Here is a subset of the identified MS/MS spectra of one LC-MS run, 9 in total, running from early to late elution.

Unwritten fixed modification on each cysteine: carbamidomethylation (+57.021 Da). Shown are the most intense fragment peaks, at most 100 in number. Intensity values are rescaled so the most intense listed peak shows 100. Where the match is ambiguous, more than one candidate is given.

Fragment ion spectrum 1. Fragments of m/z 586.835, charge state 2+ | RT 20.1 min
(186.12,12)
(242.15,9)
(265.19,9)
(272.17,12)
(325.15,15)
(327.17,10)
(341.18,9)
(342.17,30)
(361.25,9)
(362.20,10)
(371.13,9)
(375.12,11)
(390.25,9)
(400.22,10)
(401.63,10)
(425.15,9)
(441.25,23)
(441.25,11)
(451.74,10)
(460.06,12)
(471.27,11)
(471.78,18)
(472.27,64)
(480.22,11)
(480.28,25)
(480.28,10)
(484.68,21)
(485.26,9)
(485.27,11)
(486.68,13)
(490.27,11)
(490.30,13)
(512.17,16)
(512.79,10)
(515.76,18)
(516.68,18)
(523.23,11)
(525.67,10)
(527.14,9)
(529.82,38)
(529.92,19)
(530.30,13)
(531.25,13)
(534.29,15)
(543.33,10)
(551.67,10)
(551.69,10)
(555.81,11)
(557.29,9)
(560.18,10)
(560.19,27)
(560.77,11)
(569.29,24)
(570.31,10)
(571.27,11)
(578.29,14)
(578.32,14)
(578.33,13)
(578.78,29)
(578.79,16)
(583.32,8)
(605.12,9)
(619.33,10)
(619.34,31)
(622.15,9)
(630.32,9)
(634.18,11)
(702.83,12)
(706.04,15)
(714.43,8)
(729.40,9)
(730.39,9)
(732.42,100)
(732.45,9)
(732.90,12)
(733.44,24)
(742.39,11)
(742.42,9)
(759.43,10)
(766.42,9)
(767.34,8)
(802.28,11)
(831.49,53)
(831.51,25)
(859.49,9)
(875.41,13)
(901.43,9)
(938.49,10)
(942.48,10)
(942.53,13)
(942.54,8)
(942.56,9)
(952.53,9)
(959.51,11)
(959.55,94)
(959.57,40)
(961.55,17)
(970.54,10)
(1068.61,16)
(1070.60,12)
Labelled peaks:
490.30,y4
619.34,y5
732.42,y6
831.49,y7
959.55,y8
480.28,y8²⁺
529.82,y9²⁺
342.17,b3
441.25,b4
714.43,y6-H2O
942.53,y8-NH3
471.27,y8-H2O²⁺
325.15,b3-NH3
766.42,b7-H2O
186.12,a2
578.32,parent-NH3²⁺
Plausible peptides: {"NVQVLETNKK": 0.99}
Modified residues: none
Share of listed intensity explained: 30%

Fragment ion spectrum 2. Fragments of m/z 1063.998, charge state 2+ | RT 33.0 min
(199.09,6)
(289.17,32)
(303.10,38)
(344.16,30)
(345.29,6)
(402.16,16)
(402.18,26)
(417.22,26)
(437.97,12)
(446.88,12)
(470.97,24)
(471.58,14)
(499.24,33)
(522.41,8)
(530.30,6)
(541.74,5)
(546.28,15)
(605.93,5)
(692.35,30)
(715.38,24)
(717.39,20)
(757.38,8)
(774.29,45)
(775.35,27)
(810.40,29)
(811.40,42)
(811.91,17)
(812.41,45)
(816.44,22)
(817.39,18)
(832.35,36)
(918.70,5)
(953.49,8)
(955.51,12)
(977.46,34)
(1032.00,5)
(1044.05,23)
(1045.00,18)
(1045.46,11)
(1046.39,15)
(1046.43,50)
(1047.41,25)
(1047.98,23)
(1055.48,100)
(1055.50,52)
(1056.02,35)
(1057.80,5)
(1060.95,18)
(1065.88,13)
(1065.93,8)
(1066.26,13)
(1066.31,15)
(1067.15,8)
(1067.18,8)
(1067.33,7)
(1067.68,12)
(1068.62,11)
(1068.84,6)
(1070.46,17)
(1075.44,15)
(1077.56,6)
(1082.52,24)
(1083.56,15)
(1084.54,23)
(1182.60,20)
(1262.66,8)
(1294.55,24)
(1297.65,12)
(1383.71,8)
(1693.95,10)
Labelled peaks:
417.22,y3
530.30,y4
715.38,y6
816.44,y7
953.49,y8
1082.52,y9
977.46,y17²⁺
303.10,b2
402.16,b3
832.35,b7
1045.46,b9
811.40,y14-NH3²⁺
1294.55,b11-NH3
1055.48,parent-NH3²⁺
344.16,internal SQQ
Plausible peptides: {"[Acetyl]-MEVSQQSNVEHTNALQNR": 0.99}
Modified residues: acetylation on the N-terminus
Share of listed intensity explained: 31%

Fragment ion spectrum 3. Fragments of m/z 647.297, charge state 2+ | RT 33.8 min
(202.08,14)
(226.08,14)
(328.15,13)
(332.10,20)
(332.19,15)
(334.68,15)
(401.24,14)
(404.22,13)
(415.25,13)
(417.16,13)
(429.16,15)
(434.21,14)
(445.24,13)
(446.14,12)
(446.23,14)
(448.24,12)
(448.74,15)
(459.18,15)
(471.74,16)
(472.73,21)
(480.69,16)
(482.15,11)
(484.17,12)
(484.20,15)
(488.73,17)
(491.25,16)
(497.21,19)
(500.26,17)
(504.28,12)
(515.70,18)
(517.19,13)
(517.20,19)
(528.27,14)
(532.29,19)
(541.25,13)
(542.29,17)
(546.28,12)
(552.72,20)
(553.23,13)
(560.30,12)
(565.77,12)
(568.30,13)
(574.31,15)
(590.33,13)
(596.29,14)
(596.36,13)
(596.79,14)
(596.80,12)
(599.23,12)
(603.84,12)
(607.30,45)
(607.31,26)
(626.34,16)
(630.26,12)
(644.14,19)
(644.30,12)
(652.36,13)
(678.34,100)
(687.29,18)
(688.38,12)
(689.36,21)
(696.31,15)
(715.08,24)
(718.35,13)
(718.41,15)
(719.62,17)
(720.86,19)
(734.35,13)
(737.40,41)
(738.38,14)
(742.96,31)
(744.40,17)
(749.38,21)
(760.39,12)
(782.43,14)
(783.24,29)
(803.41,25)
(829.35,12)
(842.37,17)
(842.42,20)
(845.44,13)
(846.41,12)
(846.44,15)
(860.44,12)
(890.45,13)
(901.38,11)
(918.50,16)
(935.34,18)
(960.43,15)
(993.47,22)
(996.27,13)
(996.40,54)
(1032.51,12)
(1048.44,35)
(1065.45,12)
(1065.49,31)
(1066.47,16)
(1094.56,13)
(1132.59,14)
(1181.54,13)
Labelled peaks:
607.30,y5
678.34,y6
749.38,y7
1065.49,y10
687.29,b7
846.41,y8-NH3
960.43,y9-H2O
1048.44,y10-NH3
599.23,b6-NH3
Plausible peptides: {"VESDNAAGLMMR": 0.90}
Modified residues: none
Share of listed intensity explained: 17%

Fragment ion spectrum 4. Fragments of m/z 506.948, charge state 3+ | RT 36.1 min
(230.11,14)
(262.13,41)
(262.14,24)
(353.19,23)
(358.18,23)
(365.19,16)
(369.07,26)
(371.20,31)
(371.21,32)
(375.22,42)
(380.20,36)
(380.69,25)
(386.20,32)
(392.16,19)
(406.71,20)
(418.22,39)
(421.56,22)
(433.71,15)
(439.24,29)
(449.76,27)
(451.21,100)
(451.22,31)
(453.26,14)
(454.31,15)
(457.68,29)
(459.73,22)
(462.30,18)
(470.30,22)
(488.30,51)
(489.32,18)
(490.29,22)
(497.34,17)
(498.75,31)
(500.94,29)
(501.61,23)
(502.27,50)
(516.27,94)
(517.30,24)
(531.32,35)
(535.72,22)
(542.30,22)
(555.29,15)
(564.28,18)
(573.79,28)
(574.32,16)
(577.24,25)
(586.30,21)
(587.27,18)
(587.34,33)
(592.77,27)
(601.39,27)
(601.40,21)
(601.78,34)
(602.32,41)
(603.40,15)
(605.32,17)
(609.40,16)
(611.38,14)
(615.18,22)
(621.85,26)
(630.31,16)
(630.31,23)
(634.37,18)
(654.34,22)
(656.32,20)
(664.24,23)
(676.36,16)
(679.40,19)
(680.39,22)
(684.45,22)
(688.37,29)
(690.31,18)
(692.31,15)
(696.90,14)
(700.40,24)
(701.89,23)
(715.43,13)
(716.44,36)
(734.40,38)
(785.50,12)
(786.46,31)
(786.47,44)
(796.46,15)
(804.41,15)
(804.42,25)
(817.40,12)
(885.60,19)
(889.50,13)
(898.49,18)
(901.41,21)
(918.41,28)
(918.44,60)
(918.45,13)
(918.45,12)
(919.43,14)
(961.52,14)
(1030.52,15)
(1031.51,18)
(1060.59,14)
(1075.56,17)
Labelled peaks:
262.14,y2
375.22,y3
488.30,y4
601.39,y5
715.43,y6
786.47,y7
1030.52,y9
804.41,b7
918.45,b8
459.73,b8²⁺
1031.51,b9
516.27,b9²⁺
470.30,y4-H2O
898.49,y8-NH3
586.30,b5-H2O
358.18,b6-H2O²⁺
901.41,b8-NH3
451.21,b8-NH3²⁺
500.94,parent-H2O³⁺
Plausible peptides: {"RGKFDEANILLDK": 0.99}
Modified residues: none
Share of listed intensity explained: 24%

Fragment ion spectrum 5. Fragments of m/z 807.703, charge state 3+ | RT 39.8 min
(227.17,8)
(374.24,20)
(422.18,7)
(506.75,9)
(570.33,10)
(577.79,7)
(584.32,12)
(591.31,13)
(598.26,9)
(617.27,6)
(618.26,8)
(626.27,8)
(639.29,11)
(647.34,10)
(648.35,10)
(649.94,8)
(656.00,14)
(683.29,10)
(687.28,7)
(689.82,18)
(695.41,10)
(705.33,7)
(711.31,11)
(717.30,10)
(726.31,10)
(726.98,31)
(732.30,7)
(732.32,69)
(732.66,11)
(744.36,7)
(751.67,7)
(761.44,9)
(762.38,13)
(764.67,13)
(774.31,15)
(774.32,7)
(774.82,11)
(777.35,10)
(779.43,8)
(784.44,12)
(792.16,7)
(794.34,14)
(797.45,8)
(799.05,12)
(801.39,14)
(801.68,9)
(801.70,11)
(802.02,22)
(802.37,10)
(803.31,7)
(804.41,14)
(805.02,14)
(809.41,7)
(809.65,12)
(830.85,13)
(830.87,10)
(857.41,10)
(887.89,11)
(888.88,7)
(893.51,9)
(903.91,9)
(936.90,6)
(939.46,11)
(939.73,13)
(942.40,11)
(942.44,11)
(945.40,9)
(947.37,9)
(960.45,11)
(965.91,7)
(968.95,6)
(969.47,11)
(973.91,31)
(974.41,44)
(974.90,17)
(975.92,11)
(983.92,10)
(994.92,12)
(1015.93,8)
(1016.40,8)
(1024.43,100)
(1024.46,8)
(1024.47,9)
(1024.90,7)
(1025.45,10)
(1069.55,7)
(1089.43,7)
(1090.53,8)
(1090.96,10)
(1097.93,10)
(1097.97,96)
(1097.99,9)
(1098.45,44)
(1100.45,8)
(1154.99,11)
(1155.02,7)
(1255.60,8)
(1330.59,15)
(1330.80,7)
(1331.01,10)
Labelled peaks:
617.27,y11²⁺
717.30,y13²⁺
774.32,y14²⁺
830.87,y15²⁺
887.89,y16²⁺
945.40,y17²⁺
973.91,y18²⁺
1024.43,y19²⁺
683.29,y19³⁺
1097.97,y20²⁺
732.32,y20³⁺
227.17,b2
374.24,b3
647.34,b6
936.90,y17-NH3²⁺
1015.93,y19-NH3²⁺
744.36,b7-NH3
801.70,parent-H2O³⁺
802.02,parent-NH3³⁺
774.82,y14²⁺+i
974.41,y18²⁺+i
Plausible peptides: {"ILFTGDNLNAEHADNSGCM[Oxidation]LGR": 0.90}
Modified residues: oxidation on M19
Share of listed intensity explained: 37%

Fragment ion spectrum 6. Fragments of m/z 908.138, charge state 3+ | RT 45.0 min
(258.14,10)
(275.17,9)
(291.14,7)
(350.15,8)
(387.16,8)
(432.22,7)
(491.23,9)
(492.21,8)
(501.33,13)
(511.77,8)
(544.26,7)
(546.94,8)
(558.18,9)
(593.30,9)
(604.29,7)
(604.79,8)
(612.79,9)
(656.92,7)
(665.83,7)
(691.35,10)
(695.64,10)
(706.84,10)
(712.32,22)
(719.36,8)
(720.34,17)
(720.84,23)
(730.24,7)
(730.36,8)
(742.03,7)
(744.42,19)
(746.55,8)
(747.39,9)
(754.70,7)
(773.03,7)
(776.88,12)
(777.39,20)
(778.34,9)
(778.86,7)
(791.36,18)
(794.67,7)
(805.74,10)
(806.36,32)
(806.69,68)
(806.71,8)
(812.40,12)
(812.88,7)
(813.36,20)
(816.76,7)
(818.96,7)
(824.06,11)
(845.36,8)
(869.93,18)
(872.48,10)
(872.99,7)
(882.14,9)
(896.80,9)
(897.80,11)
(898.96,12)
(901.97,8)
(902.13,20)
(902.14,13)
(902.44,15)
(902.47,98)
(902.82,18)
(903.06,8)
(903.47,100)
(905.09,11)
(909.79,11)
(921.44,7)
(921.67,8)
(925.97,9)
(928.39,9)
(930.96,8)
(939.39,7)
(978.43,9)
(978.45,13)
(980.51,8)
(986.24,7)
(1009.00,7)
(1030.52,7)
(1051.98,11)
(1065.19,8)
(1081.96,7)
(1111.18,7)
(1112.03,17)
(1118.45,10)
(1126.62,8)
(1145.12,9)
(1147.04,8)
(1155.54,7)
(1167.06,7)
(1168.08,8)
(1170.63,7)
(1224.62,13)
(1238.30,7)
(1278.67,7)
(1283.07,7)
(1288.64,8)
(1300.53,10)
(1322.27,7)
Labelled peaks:
501.33,y4
744.42,y6
872.48,y7
1170.63,y10
544.26,b9²⁺
612.79,b10²⁺
720.34,b12²⁺
776.88,b13²⁺
812.40,b14²⁺
925.97,b16²⁺
1168.08,b20²⁺
1224.62,b21²⁺
1288.64,b22²⁺
258.14,y2-NH3
902.13,parent-H2O³⁺
902.47,parent-NH3³⁺
720.84,b12²⁺+i
Plausible peptides: {"QITAEREQMHSQLANLQQDLLQK": 0.99}
Modified residues: none
Share of listed intensity explained: 24%

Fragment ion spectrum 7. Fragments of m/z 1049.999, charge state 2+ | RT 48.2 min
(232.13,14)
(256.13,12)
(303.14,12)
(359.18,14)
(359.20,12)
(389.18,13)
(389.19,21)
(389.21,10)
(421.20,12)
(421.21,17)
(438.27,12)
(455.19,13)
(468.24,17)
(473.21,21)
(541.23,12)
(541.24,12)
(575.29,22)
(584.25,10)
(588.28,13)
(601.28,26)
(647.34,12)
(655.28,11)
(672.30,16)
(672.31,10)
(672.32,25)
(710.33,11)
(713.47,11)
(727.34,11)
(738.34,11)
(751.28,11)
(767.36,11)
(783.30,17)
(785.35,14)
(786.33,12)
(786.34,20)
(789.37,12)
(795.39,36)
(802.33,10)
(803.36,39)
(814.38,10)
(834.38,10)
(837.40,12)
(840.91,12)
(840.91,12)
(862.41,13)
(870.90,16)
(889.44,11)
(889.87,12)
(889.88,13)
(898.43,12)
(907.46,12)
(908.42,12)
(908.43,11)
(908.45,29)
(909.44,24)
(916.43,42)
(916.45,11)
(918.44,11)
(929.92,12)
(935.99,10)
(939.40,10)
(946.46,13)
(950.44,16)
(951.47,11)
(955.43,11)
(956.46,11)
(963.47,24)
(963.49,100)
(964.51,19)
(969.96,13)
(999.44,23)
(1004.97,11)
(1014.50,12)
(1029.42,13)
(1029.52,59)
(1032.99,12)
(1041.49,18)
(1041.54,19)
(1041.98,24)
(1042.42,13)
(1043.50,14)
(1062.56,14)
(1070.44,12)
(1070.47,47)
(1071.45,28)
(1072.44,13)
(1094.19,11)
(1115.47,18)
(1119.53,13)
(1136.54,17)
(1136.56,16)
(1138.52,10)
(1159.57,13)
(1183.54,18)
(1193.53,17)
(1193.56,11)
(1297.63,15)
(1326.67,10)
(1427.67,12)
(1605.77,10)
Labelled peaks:
795.39,y6
955.43,y7
1070.47,y8
1183.54,y9
1427.67,y11
870.90,y14²⁺
359.18,b4
473.21,b5
601.28,b6
672.31,b7
803.36,b8
916.43,b9
1029.52,b10
862.41,y14-NH3²⁺
584.25,b6-NH3
655.28,b7-NH3
785.35,b8-H2O
786.33,b8-NH3
898.43,b9-H2O
1041.49,parent-NH3²⁺
Plausible peptides: {"MGAVNQAMLIDCQSLEYR": 0.99}
Modified residues: only the fixed ones
Share of listed intensity explained: 27%

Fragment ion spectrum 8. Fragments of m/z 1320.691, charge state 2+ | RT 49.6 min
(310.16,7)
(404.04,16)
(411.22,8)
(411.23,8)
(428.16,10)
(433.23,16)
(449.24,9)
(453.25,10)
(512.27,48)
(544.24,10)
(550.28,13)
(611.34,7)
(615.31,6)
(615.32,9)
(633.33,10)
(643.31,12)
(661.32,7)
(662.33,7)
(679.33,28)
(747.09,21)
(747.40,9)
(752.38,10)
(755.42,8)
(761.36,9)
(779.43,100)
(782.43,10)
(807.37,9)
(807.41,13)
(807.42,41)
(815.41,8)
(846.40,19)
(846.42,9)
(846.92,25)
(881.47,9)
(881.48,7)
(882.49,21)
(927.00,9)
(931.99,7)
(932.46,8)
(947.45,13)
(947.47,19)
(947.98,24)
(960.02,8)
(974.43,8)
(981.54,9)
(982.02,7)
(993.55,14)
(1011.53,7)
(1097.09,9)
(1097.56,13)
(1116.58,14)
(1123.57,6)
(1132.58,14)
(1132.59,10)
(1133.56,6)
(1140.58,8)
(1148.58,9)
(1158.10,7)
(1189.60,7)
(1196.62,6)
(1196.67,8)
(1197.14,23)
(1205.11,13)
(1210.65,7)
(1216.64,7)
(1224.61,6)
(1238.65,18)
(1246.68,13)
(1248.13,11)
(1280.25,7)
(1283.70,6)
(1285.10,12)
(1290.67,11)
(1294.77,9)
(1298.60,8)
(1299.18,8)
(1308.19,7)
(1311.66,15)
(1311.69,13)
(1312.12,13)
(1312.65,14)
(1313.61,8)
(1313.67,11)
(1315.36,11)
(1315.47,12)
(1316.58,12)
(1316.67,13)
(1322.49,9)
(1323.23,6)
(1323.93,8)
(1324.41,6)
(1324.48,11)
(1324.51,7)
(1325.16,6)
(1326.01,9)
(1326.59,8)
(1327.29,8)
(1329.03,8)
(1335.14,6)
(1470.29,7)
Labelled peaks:
411.23,y3
512.27,y4
611.34,y5
779.43,y7
993.55,y9
981.54,y18²⁺
1196.62,y22²⁺
449.24,b4
679.33,b6
807.42,b7
1132.59,b10
661.32,b6-H2O
815.41,b15-H2O²⁺
1238.65,b23-H2O²⁺
1311.69,parent-H2O²⁺
633.33,internal PAVTTY
Plausible peptides: {"TFTVTEKPEVIDASELTPAVTTYK": 0.90}
Modified residues: none
Share of listed intensity explained: 28%

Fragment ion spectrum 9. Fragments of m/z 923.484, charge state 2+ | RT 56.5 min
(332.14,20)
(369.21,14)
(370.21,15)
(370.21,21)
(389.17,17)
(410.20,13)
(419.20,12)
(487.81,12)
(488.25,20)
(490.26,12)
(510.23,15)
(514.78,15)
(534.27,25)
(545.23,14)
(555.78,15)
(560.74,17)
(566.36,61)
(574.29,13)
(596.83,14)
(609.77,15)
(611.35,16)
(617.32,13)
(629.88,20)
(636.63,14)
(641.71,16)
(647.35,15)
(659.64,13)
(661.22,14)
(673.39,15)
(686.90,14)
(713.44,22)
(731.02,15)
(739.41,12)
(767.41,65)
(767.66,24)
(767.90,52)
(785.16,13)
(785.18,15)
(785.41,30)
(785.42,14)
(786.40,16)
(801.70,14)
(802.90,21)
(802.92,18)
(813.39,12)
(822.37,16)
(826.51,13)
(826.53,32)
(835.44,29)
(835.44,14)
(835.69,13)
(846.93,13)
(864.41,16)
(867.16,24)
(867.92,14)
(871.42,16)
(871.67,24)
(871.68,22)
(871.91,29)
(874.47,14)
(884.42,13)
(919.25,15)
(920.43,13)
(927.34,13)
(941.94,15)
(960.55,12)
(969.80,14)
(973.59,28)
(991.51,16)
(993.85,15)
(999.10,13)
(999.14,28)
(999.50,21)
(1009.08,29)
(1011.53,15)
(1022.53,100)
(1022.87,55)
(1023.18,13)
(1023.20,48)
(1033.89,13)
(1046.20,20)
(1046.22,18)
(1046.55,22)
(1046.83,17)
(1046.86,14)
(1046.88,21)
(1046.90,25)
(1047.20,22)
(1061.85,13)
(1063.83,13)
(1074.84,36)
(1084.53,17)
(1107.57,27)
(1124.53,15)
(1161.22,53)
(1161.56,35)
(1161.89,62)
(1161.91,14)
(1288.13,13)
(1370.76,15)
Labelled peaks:
534.27,y4
647.35,y5
1107.57,y9
802.90,y13²⁺
370.21,b3
611.35,b5
739.41,b6
Plausible peptides: {"LQQLQQSLEMIMQQK": 0.90}
Modified residues: none
Share of listed intensity explained: 6%

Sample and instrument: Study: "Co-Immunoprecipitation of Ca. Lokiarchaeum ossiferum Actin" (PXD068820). Sample organism: Candidatus Lokiarchaeum ossiferum. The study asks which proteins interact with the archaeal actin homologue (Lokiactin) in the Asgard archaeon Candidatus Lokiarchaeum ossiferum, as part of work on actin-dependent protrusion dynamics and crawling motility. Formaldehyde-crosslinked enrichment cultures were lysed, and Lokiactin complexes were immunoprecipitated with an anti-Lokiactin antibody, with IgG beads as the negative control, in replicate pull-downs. Experimental condition: material: formaldehyde-crosslinked cell lysate; treatment: anti-Lokiactin antibody pull-down; extract: immunoprecipitation, on-bead digest. Cleaved with trypsin. Acquired on timsTOF HT.